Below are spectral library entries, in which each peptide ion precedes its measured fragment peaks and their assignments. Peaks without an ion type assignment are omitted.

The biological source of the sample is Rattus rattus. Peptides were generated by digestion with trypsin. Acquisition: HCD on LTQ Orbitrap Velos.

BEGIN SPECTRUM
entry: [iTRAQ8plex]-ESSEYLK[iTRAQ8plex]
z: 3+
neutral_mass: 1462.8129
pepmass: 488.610
mz | Rel. Int. | assignment
900.422 | 0.048 | b5
872.429 | 0.043 | a5
737.359 | 0.337 | b4
719.348 | 0.123 | b4-H2O
709.363 | 0.184 | a4
608.317 | 0.147 | b3
590.305 | 0.214 | b3-H2O
580.321 | 0.067 | a3
564.399 | 0.150 | y2
521.284 | 0.142 | b2
503.274 | 0.095 | b2-H2O
493.290 | 0.039 | a2
451.315 | 0.530 | y1
434.252 | 0.355 | b1
406.257 | 0.035 | a1
305.210 | 0.063 | whole tag
136.076 | 1.000 | imm Y
102.055 | 0.129 | imm E
END SPECTRUM
Confidence: high

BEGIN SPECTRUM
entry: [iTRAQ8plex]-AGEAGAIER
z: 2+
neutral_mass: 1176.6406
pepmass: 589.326
mz | Rel. Int. | assignment
690.368 | 0.165 | b5
616.341 | 0.150 | y6
562.311 | 0.209 | b3
433.269 | 0.115 | b2
376.246 | 0.259 | b1
287.135 | 0.210 | y2-NH3
258.109 | 0.298 | int GEA
200.103 | 0.214 | int AGA
175.119 | 1.000 | y1
158.092 | 0.322 | y1-NH3
112.087 | 0.167 | imm R-NH3
102.055 | 0.182 | imm E
END SPECTRUM
Confidence: fairly high

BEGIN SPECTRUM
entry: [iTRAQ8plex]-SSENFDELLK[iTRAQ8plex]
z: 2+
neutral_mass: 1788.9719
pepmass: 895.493
mz | Rel. Int. | assignment
984.453 | 0.384 | b6
722.360 | 0.931 | b4
608.317 | 0.571 | b3
580.321 | 0.484 | a3
479.273 | 0.491 | b2
461.262 | 0.546 | b2-H2O
451.317 | 0.372 | y1
392.241 | 1.000 | b1
305.209 | 0.312 | whole tag
102.055 | 0.359 | imm E
END SPECTRUM
Confidence: high

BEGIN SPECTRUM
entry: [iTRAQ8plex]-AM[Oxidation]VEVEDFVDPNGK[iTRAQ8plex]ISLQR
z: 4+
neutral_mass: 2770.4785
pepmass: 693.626
mz | Rel. Int. | assignment
1094.535 | 0.086 | b7
850.467 | 0.081 | b5
839.498 | 0.050 | y12(2+)
751.393 | 0.352 | b4
716.413 | 0.078 | y10(2+)
687.396 | 0.122 | b4-CH4SO
658.901 | 1.000 | y9(2+)
650.396 | 0.060 | y9-NH3(2+)
622.352 | 0.250 | b3
616.380 | 0.112 | y5
553.354 | 0.048 | y7(2+)
523.283 | 0.461 | b2
503.294 | 0.118 | y4
459.284 | 0.084 | b2-CH4SO
376.248 | 0.329 | b1
344.147 | 0.066 | int VED
305.210 | 0.046 | whole tag
245.078 | 0.079 | int ED
229.118 | 0.112 | int VE
201.123 | 0.076 | int IS
175.120 | 0.110 | y1
102.055 | 0.105 | imm E
END SPECTRUM
Confidence: high

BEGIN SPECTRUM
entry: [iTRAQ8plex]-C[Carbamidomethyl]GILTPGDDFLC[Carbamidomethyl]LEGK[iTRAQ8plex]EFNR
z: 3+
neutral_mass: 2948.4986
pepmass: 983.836
mz | Rel. Int. | assignment
1183.640 | 0.125 | y7
1054.594 | 0.242 | y6
849.482 | 0.309 | b5
831.468 | 0.277 | b5-H2O
748.430 | 0.529 | b4
635.347 | 0.931 | b3
607.352 | 0.655 | a3
565.274 | 0.160 | y4
522.263 | 1.000 | b2
465.240 | 0.544 | b1
437.245 | 0.166 | a1
436.232 | 0.248 | y3
385.136 | 0.930 | int PGDD
305.210 | 0.122 | whole tag
270.109 | 0.419 | int PGD
175.120 | 0.266 | y1
155.082 | 0.112 | int PG
133.043 | 0.131 | imm C(cam)
END SPECTRUM
Confidence: high

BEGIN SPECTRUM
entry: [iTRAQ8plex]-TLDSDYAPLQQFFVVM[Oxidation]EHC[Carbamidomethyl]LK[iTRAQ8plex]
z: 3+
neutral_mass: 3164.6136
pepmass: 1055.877
mz | Rel. Int. | assignment
1070.529 | 0.733 | b7
1052.515 | 0.091 | b7-H2O
999.492 | 0.483 | b6
971.497 | 0.108 | a6
861.495 | 0.093 | y4
836.428 | 1.000 | b5
818.415 | 0.133 | b5-H2O
724.432 | 0.182 | y3
721.404 | 0.087 | b4
635.380 | 0.108 | b3+i
634.369 | 0.467 | b3
564.402 | 0.133 | y2
519.342 | 0.115 | b2
467.261 | 0.205 | int PLQQ
451.317 | 0.344 | y1
406.257 | 0.254 | b1
339.203 | 0.502 | int PLQ
298.098 | 0.097 | int HC[Carbamidomethyl]
257.125 | 0.138 | int QQ
211.144 | 0.352 | int PL
183.149 | 0.510 | int PL-CO
136.076 | 0.488 | imm Y
110.071 | 0.313 | imm H
101.071 | 0.201 | imm Q
END SPECTRUM
Confidence: high